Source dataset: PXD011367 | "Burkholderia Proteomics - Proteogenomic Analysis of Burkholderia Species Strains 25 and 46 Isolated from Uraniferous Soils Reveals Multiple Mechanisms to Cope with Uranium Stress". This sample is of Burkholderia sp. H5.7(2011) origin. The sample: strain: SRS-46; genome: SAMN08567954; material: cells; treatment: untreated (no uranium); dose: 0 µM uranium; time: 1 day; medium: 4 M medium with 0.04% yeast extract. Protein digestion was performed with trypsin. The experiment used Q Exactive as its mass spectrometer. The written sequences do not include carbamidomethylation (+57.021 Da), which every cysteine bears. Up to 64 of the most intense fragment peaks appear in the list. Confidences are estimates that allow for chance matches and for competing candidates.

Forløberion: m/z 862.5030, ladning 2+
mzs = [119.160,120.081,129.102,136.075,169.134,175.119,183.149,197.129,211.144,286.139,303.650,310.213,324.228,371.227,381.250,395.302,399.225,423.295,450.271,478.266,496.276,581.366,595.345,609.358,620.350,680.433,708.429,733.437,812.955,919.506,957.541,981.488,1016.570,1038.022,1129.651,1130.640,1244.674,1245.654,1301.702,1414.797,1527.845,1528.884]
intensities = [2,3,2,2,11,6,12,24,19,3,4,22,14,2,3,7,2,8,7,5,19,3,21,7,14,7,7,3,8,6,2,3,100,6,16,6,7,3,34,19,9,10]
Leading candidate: VPLLGDIPWLGQLFR
Assignment confidence: moderate
Alternative assignments: VPLLGDIPWIGQLFR, very low
I/L variants: identical fragment masses.
Neutral mass: 1722.991 Da
Fragment assignments, taking the likeliest candidate:
  175.12 y1
  620.35 y5
  733.44 y6
  919.51 y7
  1016.57 y8
  1129.65 y9
  1244.67 y10
  1301.70 y11
  1414.80 y12
  812.96 y14²⁺
  197.13 b2
  310.21 b3
  423.30 b4
  595.35 b6
  708.43 b7
  169.13 a2
  395.30 a4
  680.43 a7
  183.15 internal-PL-CO
  211.14 internal-PL
  286.14 internal-LGD
  324.23 internal-PLL
  381.25 internal-PLLG
  399.23 internal-LLGD
  496.28 internal-PLLGD
  609.36 internal-PLLGDI
  120.08 immonium F